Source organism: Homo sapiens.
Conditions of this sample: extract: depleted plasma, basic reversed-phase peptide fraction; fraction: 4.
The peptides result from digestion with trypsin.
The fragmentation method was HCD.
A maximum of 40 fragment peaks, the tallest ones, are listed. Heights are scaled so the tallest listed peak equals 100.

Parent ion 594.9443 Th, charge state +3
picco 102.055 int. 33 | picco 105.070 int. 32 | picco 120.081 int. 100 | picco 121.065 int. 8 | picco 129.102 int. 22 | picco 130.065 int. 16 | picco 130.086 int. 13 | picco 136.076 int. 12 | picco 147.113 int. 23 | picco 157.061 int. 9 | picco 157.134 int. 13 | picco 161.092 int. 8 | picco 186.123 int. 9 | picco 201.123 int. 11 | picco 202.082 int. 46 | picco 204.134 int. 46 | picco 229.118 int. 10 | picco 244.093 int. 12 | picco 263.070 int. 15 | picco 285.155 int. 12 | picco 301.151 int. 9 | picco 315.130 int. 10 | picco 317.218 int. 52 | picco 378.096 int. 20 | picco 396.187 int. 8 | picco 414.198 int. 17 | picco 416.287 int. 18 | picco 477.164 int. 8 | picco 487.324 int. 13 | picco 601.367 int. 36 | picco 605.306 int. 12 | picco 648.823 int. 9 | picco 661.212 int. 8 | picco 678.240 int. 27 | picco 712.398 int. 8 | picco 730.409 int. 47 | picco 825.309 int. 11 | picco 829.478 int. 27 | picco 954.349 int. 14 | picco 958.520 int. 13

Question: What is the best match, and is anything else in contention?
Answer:
  SNVDM(ox)DFEVENAVLGK	high

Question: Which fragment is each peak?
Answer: 120.081 F immonium, 317.218 y3, 730.409 y7, 204.134 y2, 202.082 b2, 601.367 y6, 102.055 E immonium, 829.478 y8, 678.240 b6, 147.113 y1, 129.102 y1-H2O, 378.096 DM(ox)D internal, 416.287 y4, 414.198 VENA internal, 263.070 DM(ox) internal, 954.349 b8, 130.086 y1-NH3, 958.520 y9, 487.324 y5, 285.155 NAV internal, 244.093 EN internal, 201.123 EV-CO internal, 825.309 b7, 229.118 EV internal, 315.130 ENA internal, 186.123 y2-H2O, 301.151 b3, 477.164 VDM(ox)D internal, 712.398 y7-H2O, 661.212 b6-NH3

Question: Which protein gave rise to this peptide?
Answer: Coagulation factor XIII A chain (F13A1, P00488), residues 517 to 532.